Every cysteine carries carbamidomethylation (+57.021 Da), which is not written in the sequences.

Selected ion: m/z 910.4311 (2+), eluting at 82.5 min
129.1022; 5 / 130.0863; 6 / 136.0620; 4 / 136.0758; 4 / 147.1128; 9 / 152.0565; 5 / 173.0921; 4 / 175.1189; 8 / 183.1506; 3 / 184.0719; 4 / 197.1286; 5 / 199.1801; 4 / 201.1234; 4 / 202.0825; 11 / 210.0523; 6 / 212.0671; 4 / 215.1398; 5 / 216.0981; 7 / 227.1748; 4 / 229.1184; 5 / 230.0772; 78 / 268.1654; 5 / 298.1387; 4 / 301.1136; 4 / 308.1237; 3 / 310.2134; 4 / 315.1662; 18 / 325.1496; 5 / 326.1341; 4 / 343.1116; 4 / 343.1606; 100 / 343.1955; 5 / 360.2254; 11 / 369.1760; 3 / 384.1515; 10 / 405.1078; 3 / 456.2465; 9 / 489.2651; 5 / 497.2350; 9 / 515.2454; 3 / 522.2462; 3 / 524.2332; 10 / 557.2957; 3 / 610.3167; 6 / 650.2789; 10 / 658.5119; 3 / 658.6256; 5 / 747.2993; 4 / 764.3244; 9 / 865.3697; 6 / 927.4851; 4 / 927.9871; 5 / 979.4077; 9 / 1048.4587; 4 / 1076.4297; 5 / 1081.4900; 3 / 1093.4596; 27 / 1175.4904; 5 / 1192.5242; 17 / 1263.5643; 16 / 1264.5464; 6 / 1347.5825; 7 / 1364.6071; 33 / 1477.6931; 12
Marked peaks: 147.1128 is y(1) | 360.2254 is y(3) | 489.2651 is y(4) | 764.3244 is y(6) | 865.3697 is y(7) | 979.4077 is y(8) | 1093.4596 is y(9) | 1192.5242 is y(10) | 1263.5643 is y(11) | 1364.6071 is y(12) | 1477.6931 is y(13) | 230.0772 is b(2) | 343.1606 is b(3) | 456.2465 is b(4) | 557.2957 is b(5) | 129.1022 is y(1)-H2O | 130.0863 is y(1)-NH3 | 343.1955 is y(3)-NH3 | 747.2993 is y(6)-NH3 | 1076.4297 is y(9)-NH3 | 1175.4904 is y(10)-NH3 | 1347.5825 is y(12)-NH3 | 212.0671 is b(2)-H2O | 325.1496 is b(3)-H2O | 326.1341 is b(3)-NH3 | 610.3167 is b(6)-H2O | 202.0825 is a(2) | 315.1662 is a(3) | 173.0921 is TA internal | 197.1286 is IT-H2O internal | 199.1801 is II-CO internal | 201.1234 is DI-CO internal | 215.1398 is IT internal | 216.0981 is NT internal | 227.1748 is II internal | 229.1184 is DI internal | 405.1078 is N(+0.98)CE internal
Leading candidate: NDIITAVNNTN(+0.98)CENVK
Certainty: 0.35
Alternative assignments: NDIITAVNNTNCEN(+0.98)VK - 0.25
Precursor neutral mass: 1818.848 Da

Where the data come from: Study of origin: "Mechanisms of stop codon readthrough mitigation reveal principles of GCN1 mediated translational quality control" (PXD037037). Organisms in this study: Caenorhabditis elegans and Homo sapiens. The peptides result from digestion with trypsin. Acquisition details: instrument Q Exactive HF, fragmentation HCD.